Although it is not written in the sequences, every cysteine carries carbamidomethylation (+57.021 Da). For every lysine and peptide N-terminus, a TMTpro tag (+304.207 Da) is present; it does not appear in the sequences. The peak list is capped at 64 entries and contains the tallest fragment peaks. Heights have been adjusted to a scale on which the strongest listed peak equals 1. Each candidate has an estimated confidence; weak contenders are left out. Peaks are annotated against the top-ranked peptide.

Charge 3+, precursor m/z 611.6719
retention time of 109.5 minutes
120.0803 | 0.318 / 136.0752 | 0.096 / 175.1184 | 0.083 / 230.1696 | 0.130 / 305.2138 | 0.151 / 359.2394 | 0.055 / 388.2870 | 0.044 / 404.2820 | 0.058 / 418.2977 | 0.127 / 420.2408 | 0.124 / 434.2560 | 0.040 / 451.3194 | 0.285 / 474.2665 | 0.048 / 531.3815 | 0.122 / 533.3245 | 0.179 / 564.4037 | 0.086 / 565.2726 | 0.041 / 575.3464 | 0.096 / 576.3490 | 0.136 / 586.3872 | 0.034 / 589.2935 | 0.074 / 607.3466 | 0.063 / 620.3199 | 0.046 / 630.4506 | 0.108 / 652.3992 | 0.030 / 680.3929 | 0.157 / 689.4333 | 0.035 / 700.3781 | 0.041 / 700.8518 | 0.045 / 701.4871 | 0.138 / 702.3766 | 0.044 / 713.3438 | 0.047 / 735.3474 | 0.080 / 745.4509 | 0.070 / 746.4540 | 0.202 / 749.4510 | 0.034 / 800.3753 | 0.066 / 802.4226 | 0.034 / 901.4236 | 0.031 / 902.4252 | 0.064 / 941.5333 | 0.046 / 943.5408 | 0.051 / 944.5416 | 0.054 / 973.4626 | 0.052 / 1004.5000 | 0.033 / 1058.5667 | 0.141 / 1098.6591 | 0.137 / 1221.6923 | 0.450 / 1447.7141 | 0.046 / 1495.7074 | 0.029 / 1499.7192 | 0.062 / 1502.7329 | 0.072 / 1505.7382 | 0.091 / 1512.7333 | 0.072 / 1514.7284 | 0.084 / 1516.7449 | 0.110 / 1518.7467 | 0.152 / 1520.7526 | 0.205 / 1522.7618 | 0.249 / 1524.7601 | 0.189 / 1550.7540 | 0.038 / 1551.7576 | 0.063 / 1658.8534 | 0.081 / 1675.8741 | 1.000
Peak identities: none made
Peptide call: no reliable match
Measured neutral mass: 1831.994 Da

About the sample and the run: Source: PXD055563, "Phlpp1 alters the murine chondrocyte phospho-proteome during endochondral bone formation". Biological source: Mus musculus. The digesting enzyme was trypsin. The peptides were measured on Orbitrap Fusion Lumos.